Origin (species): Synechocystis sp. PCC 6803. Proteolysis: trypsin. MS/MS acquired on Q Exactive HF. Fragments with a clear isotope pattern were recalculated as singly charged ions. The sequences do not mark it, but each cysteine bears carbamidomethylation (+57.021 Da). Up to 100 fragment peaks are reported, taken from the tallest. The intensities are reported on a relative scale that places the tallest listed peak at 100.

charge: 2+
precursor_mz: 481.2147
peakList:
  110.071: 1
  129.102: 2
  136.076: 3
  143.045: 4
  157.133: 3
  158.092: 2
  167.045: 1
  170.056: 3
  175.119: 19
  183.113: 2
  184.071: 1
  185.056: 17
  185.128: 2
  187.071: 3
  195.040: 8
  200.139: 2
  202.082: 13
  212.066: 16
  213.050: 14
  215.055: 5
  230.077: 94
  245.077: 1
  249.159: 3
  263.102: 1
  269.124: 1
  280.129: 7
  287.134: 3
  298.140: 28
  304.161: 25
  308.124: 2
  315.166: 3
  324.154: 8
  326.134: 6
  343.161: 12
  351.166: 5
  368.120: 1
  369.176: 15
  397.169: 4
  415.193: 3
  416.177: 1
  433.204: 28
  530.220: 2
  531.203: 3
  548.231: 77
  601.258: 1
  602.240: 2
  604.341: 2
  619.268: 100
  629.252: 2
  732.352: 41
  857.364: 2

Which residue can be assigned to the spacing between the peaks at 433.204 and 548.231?
The spacing of 115.027 matches aspartate (D), whose residue mass is 115.027.

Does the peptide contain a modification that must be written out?
The answer is no.

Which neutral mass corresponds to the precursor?
960.415 Da; that is (m/z − 1.00728) times 2.

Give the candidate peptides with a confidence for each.
DNLADEER (confidence 99%)

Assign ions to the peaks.
int. LA-28 at 157.133, y1-17 at 158.092, y1 at 175.119, int. LA at 185.128, int. AD at 187.071, a2 at 202.082, b2-18 at 212.066, b2-17 at 213.050, b2 at 230.077, int. DE at 245.077, y2-17 at 287.134, y2 at 304.161, a3 at 315.166, b3-17 at 326.134, b3 at 343.161, b4-17 at 397.169, y3-18 at 415.193, y3-17 at 416.177, y3 at 433.204, y4-18 at 530.220, y4-17 at 531.203, y4 at 548.231, y5-18 at 601.258, y5-17 at 602.240, y5 at 619.268, y6 at 732.352